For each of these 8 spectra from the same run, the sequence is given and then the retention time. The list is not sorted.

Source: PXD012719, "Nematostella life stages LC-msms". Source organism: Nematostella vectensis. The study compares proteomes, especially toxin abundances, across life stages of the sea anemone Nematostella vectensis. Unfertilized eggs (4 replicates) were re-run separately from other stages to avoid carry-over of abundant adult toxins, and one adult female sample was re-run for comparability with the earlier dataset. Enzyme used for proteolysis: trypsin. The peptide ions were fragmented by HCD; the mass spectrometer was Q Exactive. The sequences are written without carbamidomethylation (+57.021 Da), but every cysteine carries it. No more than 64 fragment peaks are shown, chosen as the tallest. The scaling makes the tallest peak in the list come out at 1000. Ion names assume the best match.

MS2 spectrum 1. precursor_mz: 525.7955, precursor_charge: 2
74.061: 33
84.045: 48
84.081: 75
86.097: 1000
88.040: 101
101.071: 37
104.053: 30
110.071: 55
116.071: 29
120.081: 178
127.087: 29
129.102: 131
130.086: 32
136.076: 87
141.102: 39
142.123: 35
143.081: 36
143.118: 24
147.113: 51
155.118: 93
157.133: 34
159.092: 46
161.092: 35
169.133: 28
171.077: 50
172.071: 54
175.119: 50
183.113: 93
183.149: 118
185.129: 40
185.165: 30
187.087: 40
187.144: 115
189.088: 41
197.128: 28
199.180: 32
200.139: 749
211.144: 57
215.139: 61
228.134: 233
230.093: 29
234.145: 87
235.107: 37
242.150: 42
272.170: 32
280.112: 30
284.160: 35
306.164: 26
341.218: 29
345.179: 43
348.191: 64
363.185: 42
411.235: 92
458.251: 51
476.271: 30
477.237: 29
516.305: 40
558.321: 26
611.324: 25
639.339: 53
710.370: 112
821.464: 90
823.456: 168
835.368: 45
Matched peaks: 84.045 = immonium E-H2O | 84.081 = immonium K-NH3 | 86.097 = immonium L/I | 129.102 = y1-H2O | 130.086 = y1-NH3 | 136.076 = immonium Y | 147.113 = y1 | 157.133 = int. IA-CO | 185.129 = int. IA | 200.139 = a2 | 228.134 = b2 | 234.145 = y2 | 235.107 = int. AY | 341.218 = b3 | 345.179 = y3-H2O | 348.191 = int. IAY | 363.185 = y3 | 476.271 = y4 | 477.237 = int. AYLE | 639.339 = y5 | 710.370 = y6 | 823.456 = y7
Suggested sequence: NIIAYLESK (high, 99%)
RT (min): 91.6

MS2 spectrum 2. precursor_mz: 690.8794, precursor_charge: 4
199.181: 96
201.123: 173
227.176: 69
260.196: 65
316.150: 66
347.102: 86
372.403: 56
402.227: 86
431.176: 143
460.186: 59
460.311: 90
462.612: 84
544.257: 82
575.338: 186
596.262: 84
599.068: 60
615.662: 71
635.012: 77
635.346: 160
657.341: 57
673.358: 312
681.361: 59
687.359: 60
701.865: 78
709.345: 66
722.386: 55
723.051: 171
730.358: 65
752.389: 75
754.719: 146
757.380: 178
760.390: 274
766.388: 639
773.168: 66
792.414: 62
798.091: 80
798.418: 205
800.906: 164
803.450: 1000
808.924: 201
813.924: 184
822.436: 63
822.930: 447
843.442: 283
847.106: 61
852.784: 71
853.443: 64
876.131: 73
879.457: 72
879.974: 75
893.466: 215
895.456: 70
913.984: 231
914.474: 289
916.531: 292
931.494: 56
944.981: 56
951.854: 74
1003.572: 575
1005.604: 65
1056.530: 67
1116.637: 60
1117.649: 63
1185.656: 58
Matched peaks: 199.181 = int. IL-CO | 201.123 = int. LS | 227.176 = int. IL | 260.196 = y2 | 316.150 = int. DSL | 347.102 = int. CGE | 402.227 = y7++ | 431.176 = int. LDDS | 460.186 = int. ICGE | 460.311 = y4 | 575.338 = y5 | 615.662 = b16+++ | 673.358 = b11++ | 701.865 = b12++ | 730.358 = b6 | 757.380 = b13-H2O++ | 766.388 = b13++ | 803.450 = y7 | 813.924 = b14-H2O++ | 822.930 = b14++ | 843.442 = b7 | 879.457 = b15++ | 913.984 = b16-H2O++ | 914.474 = b16-NH3++ | 916.531 = y8 | 1003.572 = y9 | 1116.637 = y10 | 1117.649 = y10 13C | 1185.656 = b10
Suggested sequence: KTIEEELKTICGEILSLLDDSLIK (high, 99%)
RT (min): 172.4

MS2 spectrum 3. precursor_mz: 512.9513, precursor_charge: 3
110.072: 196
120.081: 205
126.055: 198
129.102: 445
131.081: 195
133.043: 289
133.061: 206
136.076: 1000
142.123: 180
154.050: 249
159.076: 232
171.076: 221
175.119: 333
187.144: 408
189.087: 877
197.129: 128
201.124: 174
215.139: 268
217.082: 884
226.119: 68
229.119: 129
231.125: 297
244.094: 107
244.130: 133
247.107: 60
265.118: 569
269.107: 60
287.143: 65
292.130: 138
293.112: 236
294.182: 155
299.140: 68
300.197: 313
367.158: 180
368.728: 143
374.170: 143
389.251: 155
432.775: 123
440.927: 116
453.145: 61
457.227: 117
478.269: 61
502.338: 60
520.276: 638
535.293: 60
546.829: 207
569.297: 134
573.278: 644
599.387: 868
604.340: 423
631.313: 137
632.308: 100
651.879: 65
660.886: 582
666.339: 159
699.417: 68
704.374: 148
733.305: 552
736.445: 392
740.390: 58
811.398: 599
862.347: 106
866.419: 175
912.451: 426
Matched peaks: 110.072 = immonium H | 175.119 = y1 | 189.087 = a2 | 217.082 = b2 | 300.197 = y5++ | 368.728 = y6++ | 389.251 = y3 | 432.775 = y7++ | 440.927 = y11+++ | 457.227 = int. LDID | 502.338 = y4 | 546.829 = y9++ | 599.387 = y5 | 604.340 = y10++ | 651.879 = y11-H2O++ | 660.886 = y11++ | 736.445 = y6
Suggested sequence: SELDIDKHPLTIR (high, 99%)
RT (min): 63.1

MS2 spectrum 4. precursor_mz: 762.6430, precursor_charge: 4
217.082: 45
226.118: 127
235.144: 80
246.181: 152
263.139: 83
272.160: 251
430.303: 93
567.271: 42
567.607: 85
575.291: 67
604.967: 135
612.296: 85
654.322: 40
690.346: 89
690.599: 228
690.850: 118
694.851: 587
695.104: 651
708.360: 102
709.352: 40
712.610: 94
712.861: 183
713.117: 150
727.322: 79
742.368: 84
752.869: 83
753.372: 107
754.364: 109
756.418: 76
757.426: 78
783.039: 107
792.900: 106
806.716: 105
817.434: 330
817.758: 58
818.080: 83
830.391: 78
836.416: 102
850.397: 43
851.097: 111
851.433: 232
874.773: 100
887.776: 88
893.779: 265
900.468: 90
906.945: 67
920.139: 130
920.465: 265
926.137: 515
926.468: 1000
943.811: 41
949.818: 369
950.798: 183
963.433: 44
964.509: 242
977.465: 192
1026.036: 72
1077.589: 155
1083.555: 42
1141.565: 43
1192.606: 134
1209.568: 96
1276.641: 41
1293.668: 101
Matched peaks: 226.118 = int. APG | 246.181 = y2 | 272.160 = b3 | 430.303 = y4 | 694.851 = y27++++ | 695.104 = y27++++ 13C | 712.610 = y28++++ | 712.861 = y28++++ 13C | 713.117 = y28++++ 13C2 | 792.900 = y15++ | 817.434 = y8 | 836.416 = y16++ | 851.097 = y24+++ | 851.433 = y24+++ 13C | 874.773 = y25+++ | 893.779 = y26+++ | 900.468 = y17++ | 926.137 = y27+++ | 926.468 = y27+++ 13C | 949.818 = y28+++ | 964.509 = y9 | 977.465 = b20-NH3++ | 1077.589 = y10 | 1192.606 = y11 | 1276.641 = y12-NH3 | 1293.668 = y12
Suggested sequence: TVAPGATGLDDHLKSPGHTDLFGQSDAIVK (high, 99%)
RT (min): 80.2

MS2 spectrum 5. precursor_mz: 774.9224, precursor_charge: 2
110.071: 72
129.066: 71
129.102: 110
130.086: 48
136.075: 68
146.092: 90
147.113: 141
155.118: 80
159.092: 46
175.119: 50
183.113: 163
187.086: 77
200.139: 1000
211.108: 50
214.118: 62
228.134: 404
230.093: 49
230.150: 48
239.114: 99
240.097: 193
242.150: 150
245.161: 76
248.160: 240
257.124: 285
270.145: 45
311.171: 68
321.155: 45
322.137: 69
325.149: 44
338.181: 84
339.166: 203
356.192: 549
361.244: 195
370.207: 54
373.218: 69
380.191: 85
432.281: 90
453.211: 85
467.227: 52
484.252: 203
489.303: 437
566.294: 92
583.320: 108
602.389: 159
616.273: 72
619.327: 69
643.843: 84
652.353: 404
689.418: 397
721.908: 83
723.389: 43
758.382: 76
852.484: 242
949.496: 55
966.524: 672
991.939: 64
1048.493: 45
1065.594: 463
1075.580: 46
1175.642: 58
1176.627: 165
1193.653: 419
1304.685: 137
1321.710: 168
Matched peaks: 129.066 = int. GA | 129.102 = y1-H2O | 130.086 = y1-NH3 | 136.075 = immonium Y | 147.113 = y1 | 200.139 = a2 | 211.108 = b2-NH3 | 214.118 = int. VN | 228.134 = b2 | 230.150 = y2-H2O | 242.150 = int. LQ | 248.160 = y2 | 257.124 = int. QQ | 338.181 = b3-H2O | 339.166 = b3-NH3 | 356.192 = b3 | 361.244 = y3 | 370.207 = int. LQQ | 432.281 = y4 | 467.227 = b4-NH3 | 484.252 = b4 | 489.303 = y5 | 566.294 = b5-NH3 | 583.320 = b5 | 602.389 = y6 | 652.353 = y12-H2O++ | 689.418 = y7 | 852.484 = y8 | 949.496 = y9-NH3 | 966.524 = y9 | 1065.594 = y10 | 1175.642 = y11-H2O | 1176.627 = y11-NH3 | 1193.653 = y11 | 1304.685 = y12-NH3 | 1321.710 = y12
Suggested sequence: NLQQVNYSIGALTK (high, 99%)
RT (min): 85.7

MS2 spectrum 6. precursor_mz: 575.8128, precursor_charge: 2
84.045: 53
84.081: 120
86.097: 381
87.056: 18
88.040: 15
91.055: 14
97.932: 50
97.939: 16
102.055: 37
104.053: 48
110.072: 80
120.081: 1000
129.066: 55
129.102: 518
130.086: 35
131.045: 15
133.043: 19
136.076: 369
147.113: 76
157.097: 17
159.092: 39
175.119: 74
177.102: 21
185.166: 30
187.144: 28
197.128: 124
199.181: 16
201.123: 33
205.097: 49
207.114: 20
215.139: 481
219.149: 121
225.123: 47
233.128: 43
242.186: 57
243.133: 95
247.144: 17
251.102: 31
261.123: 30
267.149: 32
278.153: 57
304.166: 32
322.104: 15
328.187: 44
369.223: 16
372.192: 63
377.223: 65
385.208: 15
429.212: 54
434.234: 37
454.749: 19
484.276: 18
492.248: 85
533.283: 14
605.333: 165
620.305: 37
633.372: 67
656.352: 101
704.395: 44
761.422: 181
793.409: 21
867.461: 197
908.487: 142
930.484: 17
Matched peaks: 84.045 = immonium E-H2O | 84.081 = immonium K-NH3 | 86.097 = immonium L/I | 88.040 = immonium D | 102.055 = a1 | 104.053 = immonium M | 120.081 = immonium F | 129.102 = y1-H2O | 130.086 = y1-NH3 | 147.113 = y1 | 157.097 = int. GV | 177.102 = int. FG-CO | 205.097 = int. FG | 215.139 = a2 | 225.123 = b2-H2O | 243.133 = b2 | 261.123 = y2-NH3 | 278.153 = y2 | 304.166 = int. FGV | 328.187 = int. VID | 372.192 = b3-H2O | 377.223 = y3 | 385.208 = int. GVID | 429.212 = b4-H2O | 454.749 = y8++ | 492.248 = y4 | 605.333 = y5 | 704.395 = y6 | 761.422 = y7 | 908.487 = y8
Suggested sequence: EIFGVIDVMK (high, 99%)
RT (min): 109.6

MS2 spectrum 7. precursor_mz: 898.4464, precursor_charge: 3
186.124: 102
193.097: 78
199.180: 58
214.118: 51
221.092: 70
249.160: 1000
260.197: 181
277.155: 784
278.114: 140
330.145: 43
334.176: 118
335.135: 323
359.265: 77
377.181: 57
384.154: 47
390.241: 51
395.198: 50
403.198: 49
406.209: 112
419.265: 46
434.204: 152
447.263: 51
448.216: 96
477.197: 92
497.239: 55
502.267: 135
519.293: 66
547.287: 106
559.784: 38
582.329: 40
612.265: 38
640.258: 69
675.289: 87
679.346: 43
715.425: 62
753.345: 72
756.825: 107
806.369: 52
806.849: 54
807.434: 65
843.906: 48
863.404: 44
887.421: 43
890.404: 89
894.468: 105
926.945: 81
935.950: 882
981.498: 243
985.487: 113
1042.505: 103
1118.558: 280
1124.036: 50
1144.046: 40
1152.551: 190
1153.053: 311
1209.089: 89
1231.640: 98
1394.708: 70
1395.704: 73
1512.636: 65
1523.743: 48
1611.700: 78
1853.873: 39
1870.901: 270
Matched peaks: 186.124 = int. NV-CO | 193.097 = int. GY-CO | 214.118 = int. NV | 221.092 = int. GY | 249.160 = a2 | 260.197 = y2 | 277.155 = b2 | 278.114 = int. YN | 334.176 = int. IGY | 335.135 = int. GYN | 359.265 = y3 | 377.181 = int. YNV | 390.241 = b3 | 419.265 = a4 | 434.204 = int. GYNV | 447.263 = b4 | 448.216 = int. IGYN | 477.197 = int. PSYE | 559.784 = y10++ | 640.258 = int. PSYEY | 753.345 = int. PSYEYL | 807.434 = y7 | 843.906 = y14++ | 887.421 = y15++ | 894.468 = y8 | 926.945 = y16-H2O++ | 935.950 = y16++ | 981.498 = y9 | 985.487 = y17++ | 1042.505 = y18++ | 1118.558 = y10 | 1124.036 = y19++ | 1144.046 = y20-NH3++ | 1152.551 = y20++ | 1153.053 = y20++ 13C | 1209.089 = y21++ | 1231.640 = y11 | 1394.708 = y12 | 1395.704 = y12 13C | 1523.743 = y13 | 1853.873 = y16-NH3 | 1870.901 = y16
Suggested sequence: YLIGYNVPSYEYLHSSGNNYVLK (high, 99%)
RT (min): 102.5

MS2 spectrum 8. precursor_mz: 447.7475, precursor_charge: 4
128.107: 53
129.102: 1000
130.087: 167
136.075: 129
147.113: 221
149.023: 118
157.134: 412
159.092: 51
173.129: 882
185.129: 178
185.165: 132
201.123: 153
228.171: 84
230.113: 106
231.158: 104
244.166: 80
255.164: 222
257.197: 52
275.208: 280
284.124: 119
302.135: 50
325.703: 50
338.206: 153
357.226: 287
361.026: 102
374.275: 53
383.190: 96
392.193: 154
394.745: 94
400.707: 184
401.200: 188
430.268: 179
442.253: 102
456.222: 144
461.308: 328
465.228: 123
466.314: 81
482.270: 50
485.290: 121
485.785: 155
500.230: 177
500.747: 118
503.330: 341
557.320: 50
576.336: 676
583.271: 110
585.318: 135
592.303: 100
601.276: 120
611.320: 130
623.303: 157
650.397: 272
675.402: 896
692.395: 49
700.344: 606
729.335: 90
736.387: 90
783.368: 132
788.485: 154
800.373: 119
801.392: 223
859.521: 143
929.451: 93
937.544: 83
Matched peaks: 129.102 = y1-H2O | 130.087 = y1-NH3 | 147.113 = y1 | 157.134 = int. AI-CO | 173.129 = a2 | 185.129 = int. AI | 201.123 = b2 | 228.171 = int. VK | 230.113 = int. TQ | 231.158 = y4++ | 257.197 = y2-H2O | 275.208 = y2 | 284.124 = int. VDS-H2O | 302.135 = int. VDS | 338.206 = y6++ | 357.226 = b3 | 374.275 = y3 | 392.193 = b7-H2O++ | 394.745 = y7++ | 401.200 = b7++ | 430.268 = y8++ | 456.222 = b8-H2O++ | 461.308 = y4 | 465.228 = b8++ | 485.290 = y9-H2O++ | 485.785 = y9-NH3++ | 500.230 = int. RPMD | 500.747 = b9++ | 557.320 = a5 | 576.336 = y5 | 585.318 = b5 | 675.402 = y6 | 700.344 = b6 | 788.485 = y7 | 801.392 = b7 | 859.521 = y8 | 929.451 = b8
Suggested sequence: SIRPMDTQAIVDSVKK (high, 99%)
RT (min): 67.3